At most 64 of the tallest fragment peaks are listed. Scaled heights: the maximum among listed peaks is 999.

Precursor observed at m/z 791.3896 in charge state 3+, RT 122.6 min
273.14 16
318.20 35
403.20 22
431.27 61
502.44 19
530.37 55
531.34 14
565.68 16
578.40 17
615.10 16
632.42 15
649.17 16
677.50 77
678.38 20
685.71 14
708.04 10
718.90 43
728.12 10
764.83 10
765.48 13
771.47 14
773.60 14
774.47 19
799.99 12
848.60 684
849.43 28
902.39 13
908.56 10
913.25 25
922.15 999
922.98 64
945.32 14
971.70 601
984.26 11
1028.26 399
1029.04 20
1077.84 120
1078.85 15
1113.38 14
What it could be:
1) FAVLVFPGSNC[+57.0215]DRDMFNAAIK | 90%
Formula: C106H162N28O30S2 | Theoretical neutral mass: 2371.1453 Da | Share of listed intensity explained: 86% | Backbone bonds with an ion: 5 of 20 | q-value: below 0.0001 | Protein: Phosphoribosylformylglycinamidine synthase subunit PurQ (purQ, P65904) | Position in protein: 3-23 | Protein's organism: Staphylococcus aureus
Labelled peaks:
  318.20 b3
  403.20 a4
  431.27 b4
  530.37 b5
  531.34 b5 13C
  677.50 b6
  678.38 b6 13C
  848.60 y15(2+)
  922.15 y16(2+)
  971.70 y17(2+)
  1028.26 y18(2+)
  1077.84 y19(2+)

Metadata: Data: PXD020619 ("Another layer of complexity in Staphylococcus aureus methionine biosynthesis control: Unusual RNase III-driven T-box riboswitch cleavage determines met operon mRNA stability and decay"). The sample under study is from Staphylococcus aureus subsp. aureus str. Newman. Enzyme used for proteolysis: trypsin. Fragmentation mode: CID. Fragment tolerance: 0.5 m/z.